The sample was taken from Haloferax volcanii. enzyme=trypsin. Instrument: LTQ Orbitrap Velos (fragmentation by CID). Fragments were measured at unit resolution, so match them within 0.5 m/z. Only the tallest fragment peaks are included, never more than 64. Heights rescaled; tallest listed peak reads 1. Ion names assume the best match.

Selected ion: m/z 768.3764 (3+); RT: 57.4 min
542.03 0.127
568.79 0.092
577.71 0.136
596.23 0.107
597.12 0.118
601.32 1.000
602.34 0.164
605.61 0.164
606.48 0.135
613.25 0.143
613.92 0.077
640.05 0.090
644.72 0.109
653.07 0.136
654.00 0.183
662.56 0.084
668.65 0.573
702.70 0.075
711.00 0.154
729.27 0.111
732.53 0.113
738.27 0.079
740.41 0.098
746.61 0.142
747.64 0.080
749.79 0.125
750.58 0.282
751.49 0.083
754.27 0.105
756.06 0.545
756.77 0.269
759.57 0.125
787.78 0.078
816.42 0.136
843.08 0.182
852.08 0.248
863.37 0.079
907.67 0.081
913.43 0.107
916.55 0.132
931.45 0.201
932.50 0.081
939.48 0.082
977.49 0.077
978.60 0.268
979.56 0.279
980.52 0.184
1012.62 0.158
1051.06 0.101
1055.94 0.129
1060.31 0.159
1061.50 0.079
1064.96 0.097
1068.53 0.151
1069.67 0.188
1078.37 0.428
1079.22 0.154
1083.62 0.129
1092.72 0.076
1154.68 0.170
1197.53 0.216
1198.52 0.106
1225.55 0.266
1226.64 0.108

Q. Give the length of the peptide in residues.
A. Number of residues: 22.

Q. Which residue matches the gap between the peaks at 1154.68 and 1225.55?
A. The spacing comes out at 70.87. That corresponds to alanine (A), residue mass 71.04.

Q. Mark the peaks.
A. 601.32 -> y5, 729.27 -> y6, 816.42 -> y7, 931.45 -> y8, 1078.37 -> y9, 916.55 -> y17²⁺, 913.43 -> b9, 1012.62 -> b10, 1083.62 -> b11, 1154.68 -> b12, 577.71 -> b12²⁺, 1225.55 -> b13, 613.25 -> b13²⁺, 787.78 -> b16²⁺, 852.08 -> b17²⁺, 1064.96 -> b21²⁺, 602.34 -> y5+i, 932.50 -> y8+i, 1079.22 -> y9+i, 1226.64 -> b13+i

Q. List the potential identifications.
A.
#1 IATDAPQSEVAAAFDSQPESIR [confident, 99%]

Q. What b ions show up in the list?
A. b9, b10, b11, b12, b13, b16, b17 and b21.